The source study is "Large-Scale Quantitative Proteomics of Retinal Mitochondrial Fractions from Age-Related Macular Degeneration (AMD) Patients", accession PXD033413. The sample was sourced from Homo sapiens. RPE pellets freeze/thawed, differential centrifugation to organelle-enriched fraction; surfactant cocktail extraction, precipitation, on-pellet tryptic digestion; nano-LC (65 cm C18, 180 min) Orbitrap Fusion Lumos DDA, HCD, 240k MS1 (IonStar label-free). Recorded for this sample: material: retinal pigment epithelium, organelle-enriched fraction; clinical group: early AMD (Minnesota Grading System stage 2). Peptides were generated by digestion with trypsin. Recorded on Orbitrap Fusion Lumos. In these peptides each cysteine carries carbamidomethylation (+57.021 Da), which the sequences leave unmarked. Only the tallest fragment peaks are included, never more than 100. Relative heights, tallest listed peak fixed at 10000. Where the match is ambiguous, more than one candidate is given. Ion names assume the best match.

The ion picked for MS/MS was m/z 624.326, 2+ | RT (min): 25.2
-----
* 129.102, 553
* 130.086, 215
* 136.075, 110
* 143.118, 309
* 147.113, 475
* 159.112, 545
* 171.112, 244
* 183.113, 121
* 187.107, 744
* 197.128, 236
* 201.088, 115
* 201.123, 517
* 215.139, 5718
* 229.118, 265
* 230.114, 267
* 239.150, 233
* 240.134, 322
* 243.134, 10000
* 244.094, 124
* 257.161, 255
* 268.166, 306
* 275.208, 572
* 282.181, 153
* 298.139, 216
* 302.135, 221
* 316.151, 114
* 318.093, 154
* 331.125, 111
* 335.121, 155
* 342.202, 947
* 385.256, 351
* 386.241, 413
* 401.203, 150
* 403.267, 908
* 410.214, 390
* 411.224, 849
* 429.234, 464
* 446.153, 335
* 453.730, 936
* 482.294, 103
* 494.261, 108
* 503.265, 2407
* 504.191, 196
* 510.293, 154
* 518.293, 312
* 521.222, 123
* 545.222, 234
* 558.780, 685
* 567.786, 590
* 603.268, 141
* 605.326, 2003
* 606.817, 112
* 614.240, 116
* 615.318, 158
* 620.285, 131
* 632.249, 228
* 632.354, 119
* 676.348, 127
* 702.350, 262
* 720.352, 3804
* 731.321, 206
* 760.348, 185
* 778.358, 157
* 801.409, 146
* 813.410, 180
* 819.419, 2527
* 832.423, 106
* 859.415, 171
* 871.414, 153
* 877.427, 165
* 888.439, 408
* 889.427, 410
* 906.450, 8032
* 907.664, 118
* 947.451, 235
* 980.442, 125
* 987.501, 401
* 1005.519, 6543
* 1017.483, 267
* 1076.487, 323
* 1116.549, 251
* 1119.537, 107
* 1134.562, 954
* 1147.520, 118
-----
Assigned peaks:
* 129.102 = y1-H2O
* 130.086 = y1-NH3
* 147.113 = y1
* 159.112 = int(VS-CO)
* 187.107 = int(VS)
* 201.123 = int(EV-CO)
* 215.139 = a2
* 229.118 = int(EV)
* 243.134 = b2
* 244.094 = int(DQ)
* 257.161 = int(QK)
* 275.208 = y2
* 298.139 = int(EVS-H2O)
* 302.135 = int(SVD)
* 316.151 = int(EVS)
* 318.093 = int(DSD)
* 331.125 = int(SDQ)
* 342.202 = b3
* 385.256 = y3-H2O
* 386.241 = y3-NH3
* 401.203 = int(VSVD)
* 403.267 = y3
* 410.214 = y7++
* 411.224 = b4-H2O
* 429.234 = b4
* 446.153 = int(DSDQ)
* 453.730 = y8++
* 494.261 = y9-H2O++
* 503.265 = y9++
* 510.293 = b5-H2O
* 518.293 = y4
* 558.780 = y10-H2O++
* 567.786 = y10++
* 605.326 = y5
* 615.318 = parent-H2O++
* 720.352 = y6
* 801.409 = y7-H2O
* 819.419 = y7
* 888.439 = y8-H2O
* 889.427 = y8-NH3
* 906.450 = y8
* 987.501 = y9-H2O
* 1005.519 = y9
* 1116.549 = y10-H2O
* 1134.562 = y10
Peptide candidates:
1) LEVSVDSDQKK [near certain, 99%]
Elemental formula: C52H90N14O21
Explained intensity: 89%
Backbone bonds with an ion: 10 of 10
Organism: Homo sapiens
Residues the ladder does not order: none